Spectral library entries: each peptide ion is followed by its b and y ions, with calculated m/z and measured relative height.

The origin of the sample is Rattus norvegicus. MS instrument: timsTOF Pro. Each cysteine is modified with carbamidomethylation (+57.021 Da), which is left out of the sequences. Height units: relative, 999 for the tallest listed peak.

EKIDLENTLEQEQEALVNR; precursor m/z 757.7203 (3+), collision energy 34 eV
289.162 450 y2
351.201 471 y6 2+
388.230 124 y3
472.240 331 b8 2+
486.256 383 b4
501.314 264 y4
543.781 445 y9 2+
572.352 414 y5
593.304 310 b10 2+
599.340 290 b5
608.302 326 y10 2+
657.333 999 b11 2+
701.394 368 y6
715.368 285 y12 2+
721.854 466 b12 2+
728.383 305 b6
829.453 362 y7
836.910 357 y14 2+
842.425 191 b7
850.405 326 b14 2+
885.923 233 b15 2+
942.465 347 b16 2+
943.473 243 b8
958.495 52 y8
992.000 248 b17 2+
1049.021 502 b18 2+
1056.557 321 b9
1086.554 342 y9
1185.600 52 b10
1215.596 62 y10

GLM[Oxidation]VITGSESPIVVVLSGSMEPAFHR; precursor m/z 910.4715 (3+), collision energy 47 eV
318.148 874 b3
417.217 428 b4
516.240 616 y9 2+
530.301 277 b5
887.419 196 y7
974.451 776 y8
991.477 482 b10
1021.522 482 y19 2+
1050.033 526 y20 2+
1118.505 999 y10

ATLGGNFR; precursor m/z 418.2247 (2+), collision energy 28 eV
322.187 97 y2
436.230 169 y3
493.252 23 y4
550.273 999 y5
663.357 315 y6
764.405 94 y7

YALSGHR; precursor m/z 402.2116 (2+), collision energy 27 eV
235.108 16 b2
312.178 69 y2
369.199 111 y3
456.231 372 y4
569.315 999 y5
629.304 79 b6
640.353 581 y6

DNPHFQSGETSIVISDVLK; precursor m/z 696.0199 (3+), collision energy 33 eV
442.188 557 b8 2+
464.189 620 b4
474.292 562 y4
506.710 568 b9 2+
557.233 672 b10 2+
561.324 436 y5
600.749 700 b11 2+
611.257 356 b5
657.292 465 b12 2+
674.408 999 y6
706.826 431 b13 2+
738.401 385 y14 2+
739.316 321 b6
773.477 695 y7
826.348 201 b7
883.369 368 b8
886.561 396 y8
973.593 172 y9
1012.412 408 b9
1074.641 149 y10
1113.460 614 b10
1200.492 247 b11
1313.576 63 b12

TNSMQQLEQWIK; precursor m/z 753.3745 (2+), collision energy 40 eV
303.130 680 b3
446.276 525 y3
562.229 431 b5
574.335 999 y4
690.288 672 b6
703.377 542 y5
816.461 465 y6
944.520 887 y7
1072.579 293 y8
1203.619 224 y9
1246.552 551 b10

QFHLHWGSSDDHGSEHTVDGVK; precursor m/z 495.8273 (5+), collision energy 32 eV
303.203 780 y3
378.206 671 y7 2+
418.230 150 y4
517.298 123 y5
526.277 342 b4
583.283 999 y11 2+
618.346 630 y6
755.405 739 y7
971.479 356 y9

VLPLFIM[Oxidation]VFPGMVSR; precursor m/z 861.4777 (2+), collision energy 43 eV
213.160 321 b2
262.151 356 y2
310.213 470 b3
361.219 59 y3
549.281 232 y5
570.365 356 b5
646.334 999 y6
683.449 406 b6
793.403 277 y7
830.484 287 b7
892.471 208 y8
929.553 114 b8
1039.506 168 y9
1152.590 292 y10
1509.796 208 y13